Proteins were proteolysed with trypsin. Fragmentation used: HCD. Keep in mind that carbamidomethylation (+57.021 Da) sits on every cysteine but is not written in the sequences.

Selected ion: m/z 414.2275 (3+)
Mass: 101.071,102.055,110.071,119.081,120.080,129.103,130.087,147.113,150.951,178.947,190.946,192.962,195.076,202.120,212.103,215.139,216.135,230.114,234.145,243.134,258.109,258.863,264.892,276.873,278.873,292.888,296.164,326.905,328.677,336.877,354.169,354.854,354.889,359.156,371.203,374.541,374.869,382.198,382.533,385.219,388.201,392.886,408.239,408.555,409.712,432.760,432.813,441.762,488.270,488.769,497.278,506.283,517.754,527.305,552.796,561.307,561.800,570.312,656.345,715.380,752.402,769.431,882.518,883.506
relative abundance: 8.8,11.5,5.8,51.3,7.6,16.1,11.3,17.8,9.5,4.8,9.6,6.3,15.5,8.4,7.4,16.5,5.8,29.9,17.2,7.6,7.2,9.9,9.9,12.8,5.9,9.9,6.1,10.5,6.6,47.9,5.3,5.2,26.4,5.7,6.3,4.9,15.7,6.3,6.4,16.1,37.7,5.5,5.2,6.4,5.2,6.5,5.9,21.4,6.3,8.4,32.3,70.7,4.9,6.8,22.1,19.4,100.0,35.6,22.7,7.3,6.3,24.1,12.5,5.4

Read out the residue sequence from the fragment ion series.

Since the precursor at m/z 414.2275 has charge 3+, its neutral mass is 1239.661 Da.

The y ions, taken from the C-terminus, build up from water plus a proton (19.018):
y1 147.113: +128.095 = K
y2 234.145: +87.032 = S
y3 371.203: +137.058 = H
y4 527.305: +156.102 = R
y5 656.345: +129.040 = E
y6 769.431: +113.086 = L/I
y7 882.518: +113.087 = L/I
Last y ion to whole peptide (MH+): 358.15 = an unread stretch

b-ion series, N-terminus onward, starting at 1.007 (a proton):
b2 230.114: +229.107 = possibly Q + T
b3 359.156: +129.042 = E

Combined: <gap 229.107>ELLERHSK. These steps give only the mass of each gap. L stands for leucine or isoleucine, which have the same mass.

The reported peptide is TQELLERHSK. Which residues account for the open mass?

229.107 Da is TQ, whose residues add up to 229.106.
The peptide's calculated mass is 1239.657 Da.

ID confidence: 0.99
Annotated peaks: 101.071 = imm. Q, 102.055 = imm. E, 110.071 = imm. H, 129.103 = y1-H2O+, 130.087 = y1-NH3+, 147.113 = y1+, 202.120 = a2+, 212.103 = b2-H2O+, 215.139 = EL-CO internal, 216.135 = y2-H2O+, 230.114 = b2+, 234.145 = y2+, 243.134 = EL internal, 258.109 = QE internal, 328.677 = y5++, 359.156 = b3+, 371.203 = y3+, 385.219 = y6++, 408.555 = parent-NH3+++, 432.760 = y7-H2O++, 441.762 = y7++, 497.278 = y8-H2O++, 506.283 = y8++, 527.305 = y4+, 561.307 = y9-H2O++, 561.800 = y9-NH3++, 570.312 = y9++, 656.345 = y5+, 752.402 = y6-NH3+, 769.431 = y6+, 882.518 = y7+